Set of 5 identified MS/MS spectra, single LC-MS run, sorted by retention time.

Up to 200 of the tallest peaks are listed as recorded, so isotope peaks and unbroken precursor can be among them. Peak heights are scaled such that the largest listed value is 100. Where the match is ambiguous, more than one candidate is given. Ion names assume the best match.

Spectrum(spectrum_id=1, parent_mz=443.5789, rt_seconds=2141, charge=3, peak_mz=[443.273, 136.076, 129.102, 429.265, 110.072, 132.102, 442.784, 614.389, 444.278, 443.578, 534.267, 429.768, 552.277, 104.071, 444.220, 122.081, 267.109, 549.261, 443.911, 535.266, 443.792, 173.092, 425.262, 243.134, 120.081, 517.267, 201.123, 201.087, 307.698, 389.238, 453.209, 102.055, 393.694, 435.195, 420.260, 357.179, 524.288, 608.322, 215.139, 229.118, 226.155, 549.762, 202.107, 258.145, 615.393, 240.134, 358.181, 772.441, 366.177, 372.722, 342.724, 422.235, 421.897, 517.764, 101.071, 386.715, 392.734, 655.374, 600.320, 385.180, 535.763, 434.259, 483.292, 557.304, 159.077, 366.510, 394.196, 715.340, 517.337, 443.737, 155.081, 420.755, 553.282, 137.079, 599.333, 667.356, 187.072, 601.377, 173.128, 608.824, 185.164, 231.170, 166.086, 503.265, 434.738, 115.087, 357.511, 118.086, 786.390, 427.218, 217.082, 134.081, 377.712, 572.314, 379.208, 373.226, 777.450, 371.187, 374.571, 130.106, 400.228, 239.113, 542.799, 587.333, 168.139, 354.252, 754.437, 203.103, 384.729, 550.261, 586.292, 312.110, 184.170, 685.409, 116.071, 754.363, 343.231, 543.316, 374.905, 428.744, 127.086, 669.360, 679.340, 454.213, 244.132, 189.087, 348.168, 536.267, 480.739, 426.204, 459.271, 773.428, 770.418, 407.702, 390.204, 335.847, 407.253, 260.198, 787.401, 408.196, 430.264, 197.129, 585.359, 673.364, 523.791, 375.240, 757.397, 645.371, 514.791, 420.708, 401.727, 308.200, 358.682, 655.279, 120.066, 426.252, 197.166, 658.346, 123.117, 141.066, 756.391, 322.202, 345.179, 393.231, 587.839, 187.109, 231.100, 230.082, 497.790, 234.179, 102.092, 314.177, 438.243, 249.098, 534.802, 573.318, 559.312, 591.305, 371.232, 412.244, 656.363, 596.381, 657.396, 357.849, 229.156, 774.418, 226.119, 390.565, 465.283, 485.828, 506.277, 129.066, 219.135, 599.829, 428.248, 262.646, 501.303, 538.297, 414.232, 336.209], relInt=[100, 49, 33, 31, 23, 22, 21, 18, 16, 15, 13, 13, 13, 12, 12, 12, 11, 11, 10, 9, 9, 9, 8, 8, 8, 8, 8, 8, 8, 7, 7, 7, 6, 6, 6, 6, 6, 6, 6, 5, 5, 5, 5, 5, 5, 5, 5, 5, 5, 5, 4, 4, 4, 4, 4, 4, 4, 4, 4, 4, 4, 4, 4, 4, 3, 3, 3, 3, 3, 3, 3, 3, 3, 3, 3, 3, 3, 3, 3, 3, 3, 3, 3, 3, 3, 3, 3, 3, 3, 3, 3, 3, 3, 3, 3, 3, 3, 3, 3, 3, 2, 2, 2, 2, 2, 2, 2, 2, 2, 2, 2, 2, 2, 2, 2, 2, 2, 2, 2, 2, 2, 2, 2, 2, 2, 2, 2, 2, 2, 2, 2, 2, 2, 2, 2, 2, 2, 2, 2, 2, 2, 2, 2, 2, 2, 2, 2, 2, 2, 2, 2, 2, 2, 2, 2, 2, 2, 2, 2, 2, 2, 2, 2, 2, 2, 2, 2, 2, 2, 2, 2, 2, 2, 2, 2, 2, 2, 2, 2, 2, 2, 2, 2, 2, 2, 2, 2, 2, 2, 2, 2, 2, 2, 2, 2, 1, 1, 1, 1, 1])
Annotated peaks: E immonium at 102.055; H immonium at 110.072; y1+ at 132.102; Y immonium at 136.076; Y immonium iso1 at 137.079; a2+ at 239.113; y2-H2O+ at 243.134; b2-H2O+ at 249.098; b2+ at 267.109; y5++ at 307.698; y5++ iso1 at 308.200; b3-H2O+ at 348.168; PKK internal at 354.252; b3+ at 366.177; y3-H2O+ at 371.232; y3+ at 389.238; b4-H2O+ at 435.195; prec+++ at 443.578; prec+++ iso1 at 443.911; b4+ at 453.209; b4+ iso1 at 454.213; PKKE internal at 483.292; y4+ at 517.337; b5-H2O+ at 534.267; b5-H2O+ iso1 at 535.266; b5-H2O+ iso2 at 536.267; b5+ at 552.277; b5+ iso1 at 553.282; y10-H2O++ at 587.333; y10-H2O++ iso1 at 587.839; y5-H2O+ at 596.381; y5+ at 614.389; y5+ iso1 at 615.393; b6+ at 715.340; y6+ at 777.450
Suggested sequence: HEVSVYPKKEL
Chance of being right: 0.99
Modified residues: none | Monoisotopic mass: 1327.7136 Da | Matched intensity: 28% | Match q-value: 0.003 | Order not shown by the fragments: H1-E2, K9-E10

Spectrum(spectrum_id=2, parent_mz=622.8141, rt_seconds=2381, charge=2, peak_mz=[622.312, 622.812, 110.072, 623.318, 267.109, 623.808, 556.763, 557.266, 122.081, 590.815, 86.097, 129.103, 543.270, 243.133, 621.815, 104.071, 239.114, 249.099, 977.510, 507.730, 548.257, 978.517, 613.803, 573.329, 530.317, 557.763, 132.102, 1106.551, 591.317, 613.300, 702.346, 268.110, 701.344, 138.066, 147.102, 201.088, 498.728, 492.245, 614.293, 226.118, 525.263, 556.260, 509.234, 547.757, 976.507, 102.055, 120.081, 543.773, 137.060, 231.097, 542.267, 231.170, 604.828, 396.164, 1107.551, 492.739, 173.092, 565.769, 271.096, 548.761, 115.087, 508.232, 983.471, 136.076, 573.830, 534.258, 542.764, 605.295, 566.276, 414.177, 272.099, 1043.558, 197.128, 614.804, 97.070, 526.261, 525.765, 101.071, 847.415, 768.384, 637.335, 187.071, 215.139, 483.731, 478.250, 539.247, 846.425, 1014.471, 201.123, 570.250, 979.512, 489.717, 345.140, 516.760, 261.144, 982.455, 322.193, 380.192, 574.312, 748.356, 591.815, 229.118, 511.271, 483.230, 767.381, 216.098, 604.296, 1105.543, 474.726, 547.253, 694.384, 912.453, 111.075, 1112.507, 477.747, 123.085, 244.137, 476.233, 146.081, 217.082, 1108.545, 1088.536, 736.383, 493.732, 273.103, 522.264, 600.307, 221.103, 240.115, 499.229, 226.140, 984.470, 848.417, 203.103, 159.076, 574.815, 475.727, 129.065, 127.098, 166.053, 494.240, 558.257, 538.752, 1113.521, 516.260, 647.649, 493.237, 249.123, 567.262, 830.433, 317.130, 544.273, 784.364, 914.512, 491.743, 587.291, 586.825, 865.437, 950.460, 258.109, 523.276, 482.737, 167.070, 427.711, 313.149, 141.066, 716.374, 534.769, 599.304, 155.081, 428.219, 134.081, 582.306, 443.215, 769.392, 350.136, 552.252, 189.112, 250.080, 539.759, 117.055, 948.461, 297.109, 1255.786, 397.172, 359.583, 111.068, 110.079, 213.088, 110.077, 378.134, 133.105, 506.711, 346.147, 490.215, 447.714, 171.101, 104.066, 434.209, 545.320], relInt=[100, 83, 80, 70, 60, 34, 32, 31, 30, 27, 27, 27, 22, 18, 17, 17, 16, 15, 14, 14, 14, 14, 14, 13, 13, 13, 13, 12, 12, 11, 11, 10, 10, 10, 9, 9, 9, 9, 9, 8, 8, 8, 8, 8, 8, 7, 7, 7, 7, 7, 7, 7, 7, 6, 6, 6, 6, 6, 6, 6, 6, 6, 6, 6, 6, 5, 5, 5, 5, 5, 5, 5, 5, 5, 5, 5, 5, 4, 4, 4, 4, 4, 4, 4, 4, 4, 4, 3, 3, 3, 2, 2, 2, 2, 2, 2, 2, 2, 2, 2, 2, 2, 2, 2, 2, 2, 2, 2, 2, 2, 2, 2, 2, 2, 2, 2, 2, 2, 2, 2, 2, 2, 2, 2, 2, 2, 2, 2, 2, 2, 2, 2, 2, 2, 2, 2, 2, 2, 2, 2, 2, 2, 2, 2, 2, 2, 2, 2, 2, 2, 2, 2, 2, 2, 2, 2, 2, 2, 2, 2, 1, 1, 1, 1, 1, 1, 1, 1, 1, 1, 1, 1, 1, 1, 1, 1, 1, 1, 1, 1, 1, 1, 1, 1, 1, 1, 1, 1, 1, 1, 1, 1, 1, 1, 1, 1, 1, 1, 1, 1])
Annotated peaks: L/I immonium at 86.097; E immonium at 102.055; H immonium at 110.072; y1+ at 132.102; y1+ iso1 at 133.105; y2+ at 231.170; a2+ at 239.114; a2+ iso1 at 240.115; b2-H2O+ at 249.099; b2+ at 267.109; b2+ iso1 at 268.110; M(+15.99)TE internal at 378.134; b3+ at 380.192; b7-H2O++ at 434.209; b7++ at 443.215; b8-H2O++ at 498.728; b8-H2O++ iso1 at 499.229; b8++ at 507.730; b8++ iso1 at 508.232; b4+ at 509.234; b9-H2O++ at 548.257; b9-H2O++ iso1 at 548.761; prec-CH4SO++ at 590.815; prec-CH4SO++ iso1 at 591.317; prec-CH4SO++ iso2 at 591.815; prec-H2O++ at 613.803; prec-NH3++ at 614.293; prec++ at 622.812; prec++ iso1 at 623.318; b5+ at 637.335; y6+ at 736.383; b6+ at 784.364; y7-H2O+ at 847.415; y7-H2O+ iso1 at 848.417; y7+ at 865.437; y8-CH4SO+ at 914.512; b8-CH4SO+ at 950.460; y9-CH4SO+ at 1043.558
Suggested sequence: HELEKM(+15.99)TEVL
Chance of being right: 0.99
Modified residues: oxidation on M6 | Monoisotopic mass: 1243.6118 Da | Matched intensity: 38% | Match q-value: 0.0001 | Order not shown by the fragments: H1-E2

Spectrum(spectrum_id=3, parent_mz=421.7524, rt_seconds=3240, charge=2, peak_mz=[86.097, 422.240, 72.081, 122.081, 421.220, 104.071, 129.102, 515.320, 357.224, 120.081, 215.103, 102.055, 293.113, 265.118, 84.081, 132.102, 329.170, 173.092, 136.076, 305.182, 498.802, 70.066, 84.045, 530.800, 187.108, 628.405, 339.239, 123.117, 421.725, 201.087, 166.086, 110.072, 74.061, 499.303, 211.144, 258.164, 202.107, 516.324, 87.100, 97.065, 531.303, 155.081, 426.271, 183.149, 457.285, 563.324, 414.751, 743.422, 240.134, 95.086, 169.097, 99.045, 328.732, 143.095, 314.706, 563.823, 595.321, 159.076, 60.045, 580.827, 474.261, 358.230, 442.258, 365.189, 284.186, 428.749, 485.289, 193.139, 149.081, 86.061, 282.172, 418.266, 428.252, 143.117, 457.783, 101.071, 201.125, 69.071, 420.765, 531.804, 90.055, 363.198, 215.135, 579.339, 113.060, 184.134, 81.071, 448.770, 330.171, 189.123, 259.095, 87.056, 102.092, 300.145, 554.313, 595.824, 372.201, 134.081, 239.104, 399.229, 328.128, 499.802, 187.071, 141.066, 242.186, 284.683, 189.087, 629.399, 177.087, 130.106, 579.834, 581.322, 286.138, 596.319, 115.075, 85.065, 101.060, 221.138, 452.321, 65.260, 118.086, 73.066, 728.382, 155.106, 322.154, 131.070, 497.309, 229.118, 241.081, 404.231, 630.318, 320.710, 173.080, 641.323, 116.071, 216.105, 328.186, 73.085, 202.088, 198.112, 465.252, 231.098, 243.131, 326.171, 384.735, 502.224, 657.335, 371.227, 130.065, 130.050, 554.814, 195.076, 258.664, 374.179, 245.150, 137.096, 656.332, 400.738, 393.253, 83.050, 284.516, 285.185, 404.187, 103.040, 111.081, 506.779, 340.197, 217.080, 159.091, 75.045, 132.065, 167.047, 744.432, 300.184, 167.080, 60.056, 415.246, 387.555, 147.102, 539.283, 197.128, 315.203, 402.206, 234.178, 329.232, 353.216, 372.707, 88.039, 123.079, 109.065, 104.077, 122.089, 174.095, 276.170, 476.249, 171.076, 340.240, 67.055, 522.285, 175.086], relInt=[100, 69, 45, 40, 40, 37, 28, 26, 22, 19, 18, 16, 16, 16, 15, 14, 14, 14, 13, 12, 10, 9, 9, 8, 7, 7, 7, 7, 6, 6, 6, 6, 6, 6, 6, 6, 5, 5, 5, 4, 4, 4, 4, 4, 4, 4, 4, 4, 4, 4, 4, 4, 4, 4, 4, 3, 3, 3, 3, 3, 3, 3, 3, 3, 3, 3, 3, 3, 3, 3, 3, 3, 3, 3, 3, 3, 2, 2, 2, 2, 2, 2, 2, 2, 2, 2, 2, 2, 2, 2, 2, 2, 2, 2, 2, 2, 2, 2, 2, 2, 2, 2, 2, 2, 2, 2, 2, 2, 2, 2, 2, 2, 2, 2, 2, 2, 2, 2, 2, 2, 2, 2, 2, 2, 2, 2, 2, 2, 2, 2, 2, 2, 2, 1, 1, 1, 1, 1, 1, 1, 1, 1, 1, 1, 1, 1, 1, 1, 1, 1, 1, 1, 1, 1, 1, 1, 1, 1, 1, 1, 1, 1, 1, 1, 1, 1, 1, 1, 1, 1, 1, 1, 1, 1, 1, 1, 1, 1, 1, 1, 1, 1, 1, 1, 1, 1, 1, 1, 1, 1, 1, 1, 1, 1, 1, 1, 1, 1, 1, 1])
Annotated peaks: S immonium at 60.045; P immonium at 70.066; V immonium at 72.081; V immonium iso1 at 73.085; K-NH3 immonium at 84.081; L/I immonium at 86.097; L/I immonium iso1 at 87.100; D immonium at 88.039; y1+ at 90.055; y2-H2O+ at 159.076; y2+ at 177.087; a2+ at 187.108; y4-NH3++ at 201.125; b2+ at 215.103; b2+ iso1 at 216.105; y5++ at 258.164; y5++ iso1 at 258.664; y3+ at 305.182; y6++ at 314.706; DLP internal at 326.171; b3+ at 328.186; PIK internal at 339.239; PIK internal iso1 at 340.240; y4+ at 418.266; PIKS internal at 426.271; LPIK internal at 452.321; y5-H2O+ at 497.309; y5+ at 515.320; y5+ iso1 at 516.324; y6+ at 628.405; y7+ at 743.422
Suggested sequence: VDLPIKSA
Chance of being right: 0.99
Modified residues: none | Monoisotopic mass: 841.4909 Da | Matched intensity: 30% | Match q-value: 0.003 | Order not shown by the fragments: none

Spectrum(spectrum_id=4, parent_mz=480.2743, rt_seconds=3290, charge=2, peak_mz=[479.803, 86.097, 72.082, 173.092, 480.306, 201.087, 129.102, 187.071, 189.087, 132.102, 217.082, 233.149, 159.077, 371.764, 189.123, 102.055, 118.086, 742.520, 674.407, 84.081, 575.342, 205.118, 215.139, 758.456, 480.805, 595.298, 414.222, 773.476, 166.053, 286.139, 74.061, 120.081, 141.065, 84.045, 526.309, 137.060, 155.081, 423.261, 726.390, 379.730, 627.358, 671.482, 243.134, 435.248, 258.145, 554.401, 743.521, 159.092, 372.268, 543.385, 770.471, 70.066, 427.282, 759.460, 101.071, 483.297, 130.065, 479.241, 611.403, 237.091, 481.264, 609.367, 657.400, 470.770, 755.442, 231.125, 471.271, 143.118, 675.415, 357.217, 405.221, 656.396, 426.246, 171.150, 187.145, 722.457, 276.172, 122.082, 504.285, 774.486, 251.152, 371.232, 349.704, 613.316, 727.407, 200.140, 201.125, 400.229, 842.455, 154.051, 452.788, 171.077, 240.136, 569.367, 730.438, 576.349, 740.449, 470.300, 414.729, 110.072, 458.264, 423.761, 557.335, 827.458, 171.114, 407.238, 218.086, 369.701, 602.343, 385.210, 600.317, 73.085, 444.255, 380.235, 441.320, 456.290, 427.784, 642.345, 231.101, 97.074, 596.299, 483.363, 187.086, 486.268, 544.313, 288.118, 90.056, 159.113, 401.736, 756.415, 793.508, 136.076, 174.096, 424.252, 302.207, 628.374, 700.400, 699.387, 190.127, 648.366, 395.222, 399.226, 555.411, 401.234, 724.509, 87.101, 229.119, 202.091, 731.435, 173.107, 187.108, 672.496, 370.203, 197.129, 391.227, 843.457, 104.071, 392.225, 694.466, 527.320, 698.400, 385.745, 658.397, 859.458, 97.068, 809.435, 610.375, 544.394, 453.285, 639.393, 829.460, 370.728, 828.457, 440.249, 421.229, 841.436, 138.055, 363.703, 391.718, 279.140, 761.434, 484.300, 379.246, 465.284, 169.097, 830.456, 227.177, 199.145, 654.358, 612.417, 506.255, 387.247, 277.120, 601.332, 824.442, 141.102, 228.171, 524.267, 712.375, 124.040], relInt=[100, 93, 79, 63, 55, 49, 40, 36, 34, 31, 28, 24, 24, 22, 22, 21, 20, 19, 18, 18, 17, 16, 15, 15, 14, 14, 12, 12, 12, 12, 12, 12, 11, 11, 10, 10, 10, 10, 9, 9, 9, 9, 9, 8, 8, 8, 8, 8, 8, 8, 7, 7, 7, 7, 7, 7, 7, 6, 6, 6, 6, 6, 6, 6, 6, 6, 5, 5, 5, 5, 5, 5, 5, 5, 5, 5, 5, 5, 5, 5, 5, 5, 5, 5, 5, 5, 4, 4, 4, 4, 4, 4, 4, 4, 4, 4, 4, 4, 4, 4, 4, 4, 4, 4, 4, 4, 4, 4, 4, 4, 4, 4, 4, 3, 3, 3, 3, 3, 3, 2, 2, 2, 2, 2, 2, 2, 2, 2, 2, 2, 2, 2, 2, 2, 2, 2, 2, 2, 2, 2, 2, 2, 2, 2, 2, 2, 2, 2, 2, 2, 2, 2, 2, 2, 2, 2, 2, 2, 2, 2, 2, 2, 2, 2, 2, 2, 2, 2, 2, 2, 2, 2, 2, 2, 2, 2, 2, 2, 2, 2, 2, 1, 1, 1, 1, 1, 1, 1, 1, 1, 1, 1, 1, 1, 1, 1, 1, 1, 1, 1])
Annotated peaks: V immonium at 72.082; V immonium iso1 at 73.085; E-H2O immonium at 84.045; K-NH3 immonium at 84.081; L/I immonium at 86.097; L/I immonium iso1 at 87.101; E immonium at 102.055; y1+ at 118.086; a2+ at 159.077; b2+ at 187.071; y2-H2O+ at 187.108; y2+ at 205.118; a3+ at 258.145; b3+ at 286.139; b7-NH3++ at 369.701; b7-NH3++ iso1 at 370.203; KEL internal at 371.232; b4+ at 385.210; KELS internal at 458.264; VKEL internal at 470.300; y5-H2O+ at 557.335; y5+ at 575.342; y5+ iso1 at 576.349; b6+ at 642.345; y6-H2O+ at 656.396; y6+ at 674.407; y6+ iso1 at 675.415; y7+ at 773.476; y7+ iso1 at 774.486; b8+ at 842.455; b8+ iso1 at 843.457
Suggested sequence: GEVVKELSV
Chance of being right: 0.99
Modified residues: none | Monoisotopic mass: 958.5335 Da | Matched intensity: 28% | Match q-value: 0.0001 | Order not shown by the fragments: G1-E2, K5-E6
Further peaks fit a co-eluting peptide: SEAKKLLGL, 2+, precursor 479.80. Ions: y1+ at 132.102; y2+ at 189.123; b2+ at 217.082; b3+ at 288.118; y3+ at 302.207; y5+ at 543.385; b5+ at 544.313; y6+ at 671.482; y7+ at 742.520; b7+ at 770.471

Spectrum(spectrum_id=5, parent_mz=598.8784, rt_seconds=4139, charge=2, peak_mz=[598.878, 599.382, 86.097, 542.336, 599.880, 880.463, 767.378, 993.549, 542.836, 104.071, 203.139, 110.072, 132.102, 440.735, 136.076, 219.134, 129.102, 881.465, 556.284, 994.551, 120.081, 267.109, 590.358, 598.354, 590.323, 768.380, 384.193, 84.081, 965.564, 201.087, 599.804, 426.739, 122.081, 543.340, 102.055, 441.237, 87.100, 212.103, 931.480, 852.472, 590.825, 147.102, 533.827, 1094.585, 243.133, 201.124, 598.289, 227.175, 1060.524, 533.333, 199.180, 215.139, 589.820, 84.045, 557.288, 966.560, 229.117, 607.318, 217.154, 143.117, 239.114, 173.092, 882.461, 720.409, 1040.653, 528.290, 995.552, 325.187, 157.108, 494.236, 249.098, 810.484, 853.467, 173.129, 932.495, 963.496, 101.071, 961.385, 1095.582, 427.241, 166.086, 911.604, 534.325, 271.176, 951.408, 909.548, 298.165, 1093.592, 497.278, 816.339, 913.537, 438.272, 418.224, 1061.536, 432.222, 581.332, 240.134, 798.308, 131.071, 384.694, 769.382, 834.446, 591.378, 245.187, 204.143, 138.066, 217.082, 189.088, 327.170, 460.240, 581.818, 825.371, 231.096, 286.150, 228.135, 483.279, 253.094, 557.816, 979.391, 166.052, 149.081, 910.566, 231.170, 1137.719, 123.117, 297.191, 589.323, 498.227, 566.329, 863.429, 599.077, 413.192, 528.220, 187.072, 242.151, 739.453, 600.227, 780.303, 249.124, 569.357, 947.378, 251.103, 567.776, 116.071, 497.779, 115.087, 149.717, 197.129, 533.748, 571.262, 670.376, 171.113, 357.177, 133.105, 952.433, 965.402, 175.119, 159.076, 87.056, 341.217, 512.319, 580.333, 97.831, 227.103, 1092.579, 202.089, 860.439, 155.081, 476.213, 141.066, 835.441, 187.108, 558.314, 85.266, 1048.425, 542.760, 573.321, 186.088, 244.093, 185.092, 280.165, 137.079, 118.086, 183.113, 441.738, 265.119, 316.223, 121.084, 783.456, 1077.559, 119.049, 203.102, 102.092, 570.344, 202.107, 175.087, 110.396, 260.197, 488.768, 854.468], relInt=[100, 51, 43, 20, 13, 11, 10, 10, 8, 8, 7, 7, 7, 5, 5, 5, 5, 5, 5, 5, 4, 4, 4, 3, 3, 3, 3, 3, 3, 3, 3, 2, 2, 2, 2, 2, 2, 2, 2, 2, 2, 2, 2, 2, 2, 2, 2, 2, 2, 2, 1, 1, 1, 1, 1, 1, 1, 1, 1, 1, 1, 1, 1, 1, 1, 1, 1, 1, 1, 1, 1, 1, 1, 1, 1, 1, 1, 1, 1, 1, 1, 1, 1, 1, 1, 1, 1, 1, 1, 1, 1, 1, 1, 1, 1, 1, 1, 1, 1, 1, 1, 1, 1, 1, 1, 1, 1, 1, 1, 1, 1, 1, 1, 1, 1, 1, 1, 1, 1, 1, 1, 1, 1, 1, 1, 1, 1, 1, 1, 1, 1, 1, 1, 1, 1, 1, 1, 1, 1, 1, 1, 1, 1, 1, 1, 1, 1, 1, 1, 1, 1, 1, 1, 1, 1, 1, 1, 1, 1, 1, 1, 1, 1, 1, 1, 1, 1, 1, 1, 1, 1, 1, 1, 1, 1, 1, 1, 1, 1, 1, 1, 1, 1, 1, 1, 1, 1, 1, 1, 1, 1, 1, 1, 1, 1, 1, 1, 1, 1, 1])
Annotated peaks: E-H2O immonium at 84.045; L/I immonium at 86.097; N immonium at 87.056; L/I immonium iso1 at 87.100; E immonium at 102.055; y1+ at 132.102; y1+ iso1 at 133.105; y2-NH3+ at 271.176; b2+ at 286.150; IIN internal at 341.217; b4+ at 512.319; b9++ at 533.333; prec-NH3++ at 590.358; prec++ at 598.878; prec++ iso1 at 599.382; prec++ iso2 at 599.880; b6+ at 739.453; b7+ at 810.484; b8+ at 909.548; y8+ at 911.604; y9+ at 1040.653
Suggested sequence: REIIINAVRI
Chance of being right: 0.90
Modified residues: none | Monoisotopic mass: 1195.7401 Da | Matched intensity: 47% | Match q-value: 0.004 | Order not shown by the fragments: I5-N6

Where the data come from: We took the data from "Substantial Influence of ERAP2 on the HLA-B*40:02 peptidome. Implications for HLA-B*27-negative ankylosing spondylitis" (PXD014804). Sample organism: Homo sapiens. The sample: strain: HMy2.C1R transfected with HLA-B*40:02; material: B lymphoblastoid cells; extract: HLA class I-bound peptides (W6/32 immunoaffinity, acid elution). Measurement was carried out with no protease digestion. The instrument in this experiment was Q Exactive; ions were fragmented by HCD.